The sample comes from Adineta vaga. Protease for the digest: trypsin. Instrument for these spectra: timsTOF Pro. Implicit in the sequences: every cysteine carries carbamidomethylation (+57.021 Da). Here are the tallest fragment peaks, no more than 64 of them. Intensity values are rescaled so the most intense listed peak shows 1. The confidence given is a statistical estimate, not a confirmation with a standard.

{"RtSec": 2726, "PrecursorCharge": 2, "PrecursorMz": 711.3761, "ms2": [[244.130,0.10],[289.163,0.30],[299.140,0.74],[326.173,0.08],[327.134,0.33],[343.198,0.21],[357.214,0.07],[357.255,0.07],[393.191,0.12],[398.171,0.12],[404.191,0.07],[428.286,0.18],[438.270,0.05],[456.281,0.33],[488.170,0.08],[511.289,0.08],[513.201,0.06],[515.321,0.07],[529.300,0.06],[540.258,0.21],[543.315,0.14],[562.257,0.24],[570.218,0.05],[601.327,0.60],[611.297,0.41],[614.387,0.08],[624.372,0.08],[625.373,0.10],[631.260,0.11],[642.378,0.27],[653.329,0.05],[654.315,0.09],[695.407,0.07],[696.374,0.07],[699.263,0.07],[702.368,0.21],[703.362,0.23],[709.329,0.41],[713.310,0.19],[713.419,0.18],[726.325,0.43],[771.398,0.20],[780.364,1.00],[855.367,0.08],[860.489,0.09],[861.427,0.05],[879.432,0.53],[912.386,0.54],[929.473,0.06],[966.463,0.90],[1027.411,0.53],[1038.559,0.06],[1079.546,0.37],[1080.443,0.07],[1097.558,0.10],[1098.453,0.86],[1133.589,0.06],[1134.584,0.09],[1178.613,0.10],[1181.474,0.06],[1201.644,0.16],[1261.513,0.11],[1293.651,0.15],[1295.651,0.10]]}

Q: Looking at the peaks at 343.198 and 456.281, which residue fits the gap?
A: gap=113.083; residue=leucine or isoleucine (L/I); residue mass=113.084

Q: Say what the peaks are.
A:
| m/z | ion |
|---|---|
| 244.130 | b2 |
| 289.163 | y2 |
| 326.173 | b3-NH3 |
| 343.198 | b3 |
| 357.214 | b7++ |
| 404.191 | y3 |
| 428.286 | a4 |
| 438.270 | b4-H2O |
| 456.281 | b4 |
| 515.321 | a5 |
| 543.315 | b5 |
| 562.257 | y5 |
| 614.387 | a6 |
| 624.372 | b6-H2O |
| 642.378 | b6 |
| 695.407 | b7-H2O |
| 702.368 | parent-H2O++ |
| 709.329 | y6 |
| 713.419 | b7 |
| 780.364 | y7 |
| 860.489 | b8 |
| 861.427 | y8-H2O |
| 879.432 | y8 |
| 966.463 | y9 |
| 1079.546 | y10 |
| 1133.589 | b11 |
| 1178.613 | y11 |
| 1293.651 | y12 |

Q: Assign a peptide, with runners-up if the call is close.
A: KDVLSVAFSADNR [0.99]

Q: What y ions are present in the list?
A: y2, y3, y5, y6, y7, y8, y9, y10, y11 and y12.

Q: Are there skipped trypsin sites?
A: Cleavage did not occur after K1; the total is 1.